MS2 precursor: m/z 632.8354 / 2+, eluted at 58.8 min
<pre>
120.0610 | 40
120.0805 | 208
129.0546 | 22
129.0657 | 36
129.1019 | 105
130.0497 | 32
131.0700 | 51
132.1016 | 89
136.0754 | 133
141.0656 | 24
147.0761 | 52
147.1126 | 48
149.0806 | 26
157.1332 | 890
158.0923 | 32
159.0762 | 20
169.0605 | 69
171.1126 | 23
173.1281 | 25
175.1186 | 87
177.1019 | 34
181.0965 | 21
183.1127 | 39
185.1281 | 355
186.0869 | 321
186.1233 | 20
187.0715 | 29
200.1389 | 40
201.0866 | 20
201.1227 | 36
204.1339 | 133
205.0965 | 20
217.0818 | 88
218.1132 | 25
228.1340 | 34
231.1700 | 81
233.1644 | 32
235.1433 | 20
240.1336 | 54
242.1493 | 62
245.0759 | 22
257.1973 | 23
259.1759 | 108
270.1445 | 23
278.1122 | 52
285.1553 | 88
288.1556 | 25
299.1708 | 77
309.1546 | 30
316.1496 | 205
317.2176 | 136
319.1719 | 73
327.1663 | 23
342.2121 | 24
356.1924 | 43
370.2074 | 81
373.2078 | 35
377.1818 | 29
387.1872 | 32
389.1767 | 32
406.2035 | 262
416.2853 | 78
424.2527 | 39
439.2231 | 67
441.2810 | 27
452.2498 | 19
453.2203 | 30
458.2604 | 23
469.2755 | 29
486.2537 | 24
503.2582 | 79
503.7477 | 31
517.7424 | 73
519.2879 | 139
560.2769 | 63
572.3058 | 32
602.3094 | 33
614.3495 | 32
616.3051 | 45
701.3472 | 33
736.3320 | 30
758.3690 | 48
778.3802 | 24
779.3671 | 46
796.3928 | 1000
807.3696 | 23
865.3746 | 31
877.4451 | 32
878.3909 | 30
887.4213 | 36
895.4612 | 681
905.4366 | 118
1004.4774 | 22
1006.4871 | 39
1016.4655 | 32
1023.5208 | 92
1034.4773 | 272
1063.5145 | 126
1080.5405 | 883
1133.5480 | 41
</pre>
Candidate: AIGQVYNISGSR (prob. 99%)
Calculated mass: 1263.6571 Da; From protein: NAD-dependent epimerase/dehydratase domain-containing protein (AXG93_3822s1230, A0A176WJZ0); Residues: 304-315; Species: Marchantia polymorpha; Precursor neutral mass: 1263.656 Da; Residues the ladder does not order: A1-I2, Y6-N7, G10-S11
Peak identities: 175.1186 -> y1; 319.1719 -> y3; 406.2035 -> y4; 519.2879 -> y5; 796.3928 -> y7; 895.4612 -> y8; 1023.5208 -> y9; 1080.5405 -> y10; 185.1281 -> b2; 242.1493 -> b3; 370.2074 -> b4; 469.2755 -> b5; 158.0923 -> y1-NH3; 389.1767 -> y4-NH3; 616.3051 -> y6-NH3; 778.3802 -> y7-H2O; 779.3671 -> y7-NH3; 877.4451 -> y8-H2O; 1006.4871 -> y9-NH3; 503.2582 -> y9-H2O++; 503.7477 -> y9-NH3++; 1063.5145 -> y10-NH3; 452.2498 -> b5-NH3; 157.1332 -> a2; 342.2121 -> a4; 441.2810 -> a5; 171.1126 -> internal-IG; 173.1281 -> internal-IS-CO; 183.1127 -> internal-IS-H2O; 186.0869 -> internal-GQ; 200.1389 -> internal-QV-CO; 201.1227 -> internal-IS; 228.1340 -> internal-QV; 278.1122 -> internal-YN; 285.1553 -> internal-GQV; 299.1708 -> internal-IGQ; 377.1818 -> internal-VYN; 136.0754 -> imm(Y)

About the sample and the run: Taxonomy: Marchantia polymorpha. Enzyme used for proteolysis: trypsin. The instrument in this experiment was Orbitrap Exploris 480; ions were fragmented by HCD.